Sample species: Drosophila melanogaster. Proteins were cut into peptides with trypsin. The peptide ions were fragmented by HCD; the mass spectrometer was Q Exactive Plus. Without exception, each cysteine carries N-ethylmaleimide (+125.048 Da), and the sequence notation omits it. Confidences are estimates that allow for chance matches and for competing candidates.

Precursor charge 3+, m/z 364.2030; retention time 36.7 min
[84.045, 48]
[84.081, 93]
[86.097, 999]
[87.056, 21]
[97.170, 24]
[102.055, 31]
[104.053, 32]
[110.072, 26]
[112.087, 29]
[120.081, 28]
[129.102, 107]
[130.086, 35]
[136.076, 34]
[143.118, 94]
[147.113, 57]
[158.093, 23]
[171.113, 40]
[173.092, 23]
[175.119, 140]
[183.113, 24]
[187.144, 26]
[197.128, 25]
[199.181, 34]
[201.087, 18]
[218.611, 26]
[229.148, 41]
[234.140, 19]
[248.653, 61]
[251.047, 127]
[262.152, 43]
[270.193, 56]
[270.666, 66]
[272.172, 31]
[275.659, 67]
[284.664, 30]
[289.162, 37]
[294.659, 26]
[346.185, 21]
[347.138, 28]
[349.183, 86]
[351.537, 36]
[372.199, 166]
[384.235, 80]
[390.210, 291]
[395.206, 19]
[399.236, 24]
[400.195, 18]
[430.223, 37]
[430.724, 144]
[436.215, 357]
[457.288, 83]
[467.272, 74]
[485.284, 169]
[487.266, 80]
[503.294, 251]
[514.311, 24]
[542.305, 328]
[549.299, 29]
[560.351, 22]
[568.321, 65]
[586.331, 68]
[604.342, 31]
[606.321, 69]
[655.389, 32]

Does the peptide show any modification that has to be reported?
No reportable modification.

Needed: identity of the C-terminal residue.
Arginine, i.e. R.

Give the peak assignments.
y1 +R 175.119, y2 +S 262.152, y3 +S 349.183, y4 +S 436.215, y4++ 218.611, y5 +L 549.299, y6 +G 606.321, b3++ +RTG 158.093, b4 +G 372.199, b5 +I 485.284, b6 +G 542.305, b7 +L 655.389, y6-H2O++ 294.659, b5-H2O 467.272, b5-H2O++ 234.140, a5 457.288, a6 514.311, internal-GI-CO 143.118, internal-GI 171.113, imm L/I 86.097, imm R-NH3 112.087

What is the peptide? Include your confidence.
RTGGIGLSSSR, firm

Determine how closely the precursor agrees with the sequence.
By calculation the m/z is 364.2036, which means an error of -1.7 ppm.

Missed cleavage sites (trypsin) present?
After R1; 1 in total.

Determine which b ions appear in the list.
b3, b4, b5, b6 and b7.